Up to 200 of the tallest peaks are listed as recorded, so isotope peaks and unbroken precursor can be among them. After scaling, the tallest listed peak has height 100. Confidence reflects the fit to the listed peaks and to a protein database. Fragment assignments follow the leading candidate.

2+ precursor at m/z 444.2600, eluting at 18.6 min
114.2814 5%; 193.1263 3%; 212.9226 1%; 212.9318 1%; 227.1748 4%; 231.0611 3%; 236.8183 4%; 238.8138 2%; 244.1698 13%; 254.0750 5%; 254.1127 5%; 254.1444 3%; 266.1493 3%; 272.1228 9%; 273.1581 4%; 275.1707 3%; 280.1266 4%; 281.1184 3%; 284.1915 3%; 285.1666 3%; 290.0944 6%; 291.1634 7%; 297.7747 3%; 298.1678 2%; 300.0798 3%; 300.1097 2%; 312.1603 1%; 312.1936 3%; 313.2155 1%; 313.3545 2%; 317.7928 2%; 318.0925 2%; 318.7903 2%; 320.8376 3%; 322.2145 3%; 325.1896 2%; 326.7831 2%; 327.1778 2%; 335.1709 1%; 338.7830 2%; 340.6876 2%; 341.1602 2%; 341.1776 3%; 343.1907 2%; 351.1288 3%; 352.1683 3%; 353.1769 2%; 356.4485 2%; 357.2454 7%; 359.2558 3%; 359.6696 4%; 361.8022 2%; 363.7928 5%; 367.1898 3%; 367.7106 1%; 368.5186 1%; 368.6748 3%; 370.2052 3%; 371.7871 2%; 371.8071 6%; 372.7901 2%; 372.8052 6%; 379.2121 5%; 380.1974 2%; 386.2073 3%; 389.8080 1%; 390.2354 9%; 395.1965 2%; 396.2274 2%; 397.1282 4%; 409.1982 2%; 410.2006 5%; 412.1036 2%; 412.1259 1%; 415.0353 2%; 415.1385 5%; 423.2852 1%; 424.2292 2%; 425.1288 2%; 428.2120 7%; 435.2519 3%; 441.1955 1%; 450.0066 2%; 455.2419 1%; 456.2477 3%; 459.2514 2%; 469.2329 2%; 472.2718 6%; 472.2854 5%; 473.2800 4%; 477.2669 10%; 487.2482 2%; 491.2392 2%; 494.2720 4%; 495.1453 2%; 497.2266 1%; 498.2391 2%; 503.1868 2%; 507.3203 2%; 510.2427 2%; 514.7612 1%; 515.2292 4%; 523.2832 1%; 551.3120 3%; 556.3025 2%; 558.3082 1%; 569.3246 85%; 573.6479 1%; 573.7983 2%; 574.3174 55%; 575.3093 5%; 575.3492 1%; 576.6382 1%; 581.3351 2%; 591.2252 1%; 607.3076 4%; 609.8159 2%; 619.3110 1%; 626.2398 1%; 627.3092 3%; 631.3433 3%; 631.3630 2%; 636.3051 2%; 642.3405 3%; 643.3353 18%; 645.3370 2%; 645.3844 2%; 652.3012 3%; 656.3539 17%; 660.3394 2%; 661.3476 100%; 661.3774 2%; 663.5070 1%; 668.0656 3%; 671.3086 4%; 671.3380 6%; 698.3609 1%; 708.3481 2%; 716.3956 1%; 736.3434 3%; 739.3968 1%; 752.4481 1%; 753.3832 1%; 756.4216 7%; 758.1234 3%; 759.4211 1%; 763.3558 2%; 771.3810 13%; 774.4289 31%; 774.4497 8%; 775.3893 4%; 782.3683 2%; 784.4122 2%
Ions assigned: 291.1634 is y3 +GSK | 390.2354 is y4 +V | 477.2669 is y5 +S | 574.3174 is y6 +P | 661.3476 is y7 +S | 774.4289 is y8 +L | 227.1748 is b2 +IL | 273.1581 is y3-18 | 459.2514 is y5-18 | 556.3025 is y6-18 | 643.3353 is y7-18 | 756.4216 is y8-18 | 379.2121 is y8-17^2+ | 435.2519 is precursor-18^2+ | 254.1127 is int(SPS-18) | 272.1228 is int(SPS) | 428.2120 is int(PSVGS)
Interpretation: ILSPSVGSK
Assignment confidence: 0.99
Mods: none
Precursor error: -7.8 ppm
Bond coverage: 6 of 8
Protein match: TACC3 protein (TACC3, A6QL93)
Position in protein: 69-77
Measured neutral mass: 886.505 Da
Order taken from the database: G7-K9
Probably mixed in: DDSPDLPK [z=2] - 231.0611 is b2 | 318.0925 is b3 | 357.2454 is y3 | 472.2718 is y4 | 569.3246 is y5 | 771.3810 is y7

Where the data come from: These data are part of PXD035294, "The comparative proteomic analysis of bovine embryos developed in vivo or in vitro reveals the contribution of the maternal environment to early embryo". The sample analysed here came from Bos taurus. The sample: material: pool of 4 embryos; time: 4-6 cell stage. Proteins were cut into peptides with trypsin. Analysis was carried out on timsTOF.